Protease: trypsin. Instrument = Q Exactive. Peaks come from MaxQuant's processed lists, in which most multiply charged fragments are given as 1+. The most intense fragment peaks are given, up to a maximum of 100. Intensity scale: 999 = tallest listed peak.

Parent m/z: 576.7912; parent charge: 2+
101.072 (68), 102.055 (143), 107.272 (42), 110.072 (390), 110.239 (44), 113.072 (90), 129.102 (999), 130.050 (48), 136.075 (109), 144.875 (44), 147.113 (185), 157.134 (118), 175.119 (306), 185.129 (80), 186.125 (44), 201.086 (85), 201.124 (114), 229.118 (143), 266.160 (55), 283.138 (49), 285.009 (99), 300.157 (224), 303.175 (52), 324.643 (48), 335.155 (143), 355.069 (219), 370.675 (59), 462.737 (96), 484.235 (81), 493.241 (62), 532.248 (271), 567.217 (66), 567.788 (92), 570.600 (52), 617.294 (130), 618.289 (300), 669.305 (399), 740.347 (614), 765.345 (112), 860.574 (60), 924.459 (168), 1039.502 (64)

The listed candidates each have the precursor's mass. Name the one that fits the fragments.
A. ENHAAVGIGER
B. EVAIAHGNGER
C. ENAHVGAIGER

Answer: B
Compare the matched b and y ions: 1 for A, 10 for B and 1 for C.

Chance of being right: 0.99
Explained peaks: y1 = 175.119; y5 = 532.248; y6 = 669.305; y6 2+ = 335.155; y7 = 740.347; y7 2+ = 370.675; y9 = 924.459; y9 2+ = 462.737; b2 = 229.118; b3 = 300.157; a1 = 102.055; a2 = 201.124; parent-H2O 2+ = 567.788; int. AI-CO = 157.134; int. AI = 185.129; H immonium = 110.072